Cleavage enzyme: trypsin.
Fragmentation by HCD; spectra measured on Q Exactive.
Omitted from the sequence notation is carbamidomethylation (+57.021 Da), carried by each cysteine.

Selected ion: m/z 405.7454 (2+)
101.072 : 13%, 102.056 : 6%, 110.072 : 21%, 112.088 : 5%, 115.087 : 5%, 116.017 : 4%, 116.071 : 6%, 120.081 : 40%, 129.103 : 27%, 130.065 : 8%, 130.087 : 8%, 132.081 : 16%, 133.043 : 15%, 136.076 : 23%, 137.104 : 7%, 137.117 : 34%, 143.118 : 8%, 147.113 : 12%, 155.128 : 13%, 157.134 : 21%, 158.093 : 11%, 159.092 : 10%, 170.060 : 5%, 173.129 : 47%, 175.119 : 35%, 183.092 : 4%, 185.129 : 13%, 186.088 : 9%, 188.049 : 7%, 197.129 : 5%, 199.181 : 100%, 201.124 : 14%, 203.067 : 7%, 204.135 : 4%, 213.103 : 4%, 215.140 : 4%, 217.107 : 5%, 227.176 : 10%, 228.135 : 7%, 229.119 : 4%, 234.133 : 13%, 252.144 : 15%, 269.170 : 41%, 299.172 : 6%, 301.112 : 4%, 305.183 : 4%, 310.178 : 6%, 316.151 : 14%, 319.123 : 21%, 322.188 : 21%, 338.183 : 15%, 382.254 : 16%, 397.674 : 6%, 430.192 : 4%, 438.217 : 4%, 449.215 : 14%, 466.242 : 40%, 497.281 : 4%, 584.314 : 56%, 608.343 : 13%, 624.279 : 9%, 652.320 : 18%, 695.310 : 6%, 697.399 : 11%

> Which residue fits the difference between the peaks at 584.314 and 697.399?
The match is leucine or isoleucine (L/I): gap 113.085, residue mass 113.084.

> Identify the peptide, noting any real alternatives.
LISDINK[Label:13C(6)15N(2)] - very high, 99%

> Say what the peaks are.
m/z 137.117: y1-H2O
m/z 155.128: y1
m/z 199.181: a2
m/z 227.176: b2
m/z 252.144: y2-NH3
m/z 269.170: y2
m/z 316.151: ISD internal
m/z 382.254: y3
m/z 430.192: SDIN internal
m/z 497.281: y4
m/z 584.314: y5
m/z 697.399: y6

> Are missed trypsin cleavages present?
No missed sites.

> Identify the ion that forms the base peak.
m/z 199.181 = a2; the first 2 residues (LI), charge 1+, minus CO.